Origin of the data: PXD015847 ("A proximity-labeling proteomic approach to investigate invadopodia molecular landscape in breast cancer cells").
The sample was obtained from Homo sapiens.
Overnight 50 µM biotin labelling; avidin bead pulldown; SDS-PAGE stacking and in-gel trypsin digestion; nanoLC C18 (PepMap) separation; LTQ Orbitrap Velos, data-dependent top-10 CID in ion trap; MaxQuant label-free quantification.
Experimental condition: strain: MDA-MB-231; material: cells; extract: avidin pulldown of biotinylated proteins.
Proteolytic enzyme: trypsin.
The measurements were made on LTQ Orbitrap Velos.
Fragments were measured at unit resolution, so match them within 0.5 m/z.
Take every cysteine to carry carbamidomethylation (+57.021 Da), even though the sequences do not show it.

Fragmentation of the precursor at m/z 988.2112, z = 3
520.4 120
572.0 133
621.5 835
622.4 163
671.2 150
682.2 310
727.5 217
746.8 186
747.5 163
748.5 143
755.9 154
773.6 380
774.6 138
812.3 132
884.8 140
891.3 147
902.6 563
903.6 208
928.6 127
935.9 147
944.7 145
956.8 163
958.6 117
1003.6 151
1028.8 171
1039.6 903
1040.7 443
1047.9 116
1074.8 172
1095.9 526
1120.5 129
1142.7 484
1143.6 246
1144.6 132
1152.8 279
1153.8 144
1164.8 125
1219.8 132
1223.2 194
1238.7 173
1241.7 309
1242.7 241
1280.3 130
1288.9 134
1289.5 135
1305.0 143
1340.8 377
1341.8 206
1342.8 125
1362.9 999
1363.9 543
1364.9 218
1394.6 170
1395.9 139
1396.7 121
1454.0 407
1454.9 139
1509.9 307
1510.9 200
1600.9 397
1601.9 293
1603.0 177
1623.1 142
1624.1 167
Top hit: [+27.9949]-SFQAERPALNVVIFPLLHEGLTDVIR
ID confidence: less likely
Runners-up: S[+27.9949]FQAERPALNVVIFPLLHEGLTDVIR - less likely
Same sequence; the site is what is uncertain.
Peaks accounted for under the best match:
520.4,y_9^2
572.0,b_10^2
621.5,b_11^2
671.2,b_12^2
682.2,y_12^2
727.5,b_13^2
747.5,b_6
755.9,y_13^2
773.6,y_7
774.6,y_7 iso1
812.3,y_14^2
902.6,y_8
903.6,y_8 iso1
1028.8,b_9
1039.6,y_9
1040.7,y_9 iso1
1095.9,b_19^2
1142.7,b_10
1143.6,b_10 iso1
1152.8,y_10
1153.8,y_10 iso1
1241.7,b_11
1242.7,b_11 iso1
1288.9,b_23^2
1340.8,b_12
1341.8,b_12 iso1
1362.9,y_12
1363.9,y_12 iso1
1454.0,b_13
1454.9,b_13 iso1
1509.9,y_13
1510.9,y_13 iso1
1600.9,b_14
1601.9,b_14 iso1
1623.1,y_14
1624.1,y_14 iso1